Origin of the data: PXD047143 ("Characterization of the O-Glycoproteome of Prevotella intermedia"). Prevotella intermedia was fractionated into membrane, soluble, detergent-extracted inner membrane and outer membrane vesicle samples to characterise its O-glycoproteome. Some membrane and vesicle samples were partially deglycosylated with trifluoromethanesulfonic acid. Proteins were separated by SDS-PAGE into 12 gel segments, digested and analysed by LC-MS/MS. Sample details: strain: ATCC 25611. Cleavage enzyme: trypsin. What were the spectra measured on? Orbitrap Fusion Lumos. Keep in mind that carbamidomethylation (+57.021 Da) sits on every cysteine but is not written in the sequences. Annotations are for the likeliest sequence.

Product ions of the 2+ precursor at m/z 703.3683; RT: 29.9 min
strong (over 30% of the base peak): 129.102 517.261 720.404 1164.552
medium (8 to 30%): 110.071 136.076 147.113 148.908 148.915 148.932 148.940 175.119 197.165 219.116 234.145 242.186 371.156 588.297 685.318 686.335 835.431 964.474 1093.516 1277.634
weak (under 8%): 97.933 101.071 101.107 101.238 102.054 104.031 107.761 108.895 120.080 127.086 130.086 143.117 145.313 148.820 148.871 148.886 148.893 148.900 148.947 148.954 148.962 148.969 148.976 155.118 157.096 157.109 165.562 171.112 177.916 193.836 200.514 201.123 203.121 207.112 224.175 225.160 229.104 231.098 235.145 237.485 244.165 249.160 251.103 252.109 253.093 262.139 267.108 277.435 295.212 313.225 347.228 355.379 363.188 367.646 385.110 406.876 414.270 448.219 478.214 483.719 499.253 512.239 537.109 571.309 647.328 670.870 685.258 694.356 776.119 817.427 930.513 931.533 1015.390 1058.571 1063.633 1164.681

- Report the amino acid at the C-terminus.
  It is arginine (R).

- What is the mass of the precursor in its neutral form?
  With 1.00728 as the proton mass, (m/z − 1.00728) × 2 = 1404.722 Da.

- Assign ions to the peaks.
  {"y1 +R": 175.119, "y6": 720.404, "y7 +D": 835.431, "y8 +E": 964.474, "y9 +E": 1093.516, "y10 +A": 1164.552, "y11 +L": 1277.634, "b2 +KL": 242.186, "b3 +A": 313.225, "b5 +EE": 571.309, "b6 +D": 686.335, "y1-18": 157.109, "y7-18": 817.427, "b2-18": 224.175, "b2-17": 225.160, "b3-18": 295.212, "a1": 101.107, "imm(E)": 102.054, "imm(F)": 120.080}

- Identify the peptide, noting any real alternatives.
  KLAEEDPTFTVR
Probability: 99%
Competing matches: nothing close

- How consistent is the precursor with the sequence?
  Taking 703.3697 as the calculated m/z, the error equals -2.0 ppm.

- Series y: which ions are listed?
  y1, y6, y7, y8, y9, y10 and y11.

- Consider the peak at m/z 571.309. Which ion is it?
  The peak at m/z 571.309 belongs to b5, i.e. the first 5 residues (KLAEE), charge 1+.